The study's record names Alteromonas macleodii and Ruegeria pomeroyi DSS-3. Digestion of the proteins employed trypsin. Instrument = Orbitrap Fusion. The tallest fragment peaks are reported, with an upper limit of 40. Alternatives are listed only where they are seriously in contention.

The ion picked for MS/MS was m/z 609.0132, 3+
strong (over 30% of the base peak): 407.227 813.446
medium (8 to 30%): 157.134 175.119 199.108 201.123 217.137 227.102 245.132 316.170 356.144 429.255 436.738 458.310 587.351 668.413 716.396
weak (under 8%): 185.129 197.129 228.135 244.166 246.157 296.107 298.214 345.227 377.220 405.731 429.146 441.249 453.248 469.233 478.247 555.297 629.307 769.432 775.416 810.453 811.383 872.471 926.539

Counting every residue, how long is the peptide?
It contains 18 residues.

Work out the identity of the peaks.
175.119 is y1 | 246.157 is y2 | 345.227 is y3 | 458.310 is y4 | 587.351 is y5 | 716.396 is y6 | 813.446 is y7 | 407.227 is y7++ | 926.539 is y8 | 245.132 is b2 | 316.170 is b3 | 429.255 is b4 | 810.453 is b9-H2O | 217.137 is a2 | 157.134 is internal LA-CO | 185.129 is internal LA | 199.108 is internal PE-CO | 227.102 is internal PE | 298.214 is internal LAL | 356.144 is internal PEE | 469.233 is internal LPEE

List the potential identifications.
MLALIAGTGALPEELVAR, probability 99%

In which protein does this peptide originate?
Phosphatidate cytidylyltransferase (SPO1674, Q5LSU2, Ruegeria pomeroyi), residues 1 to 18.

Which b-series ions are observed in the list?
b2, b3 and b4.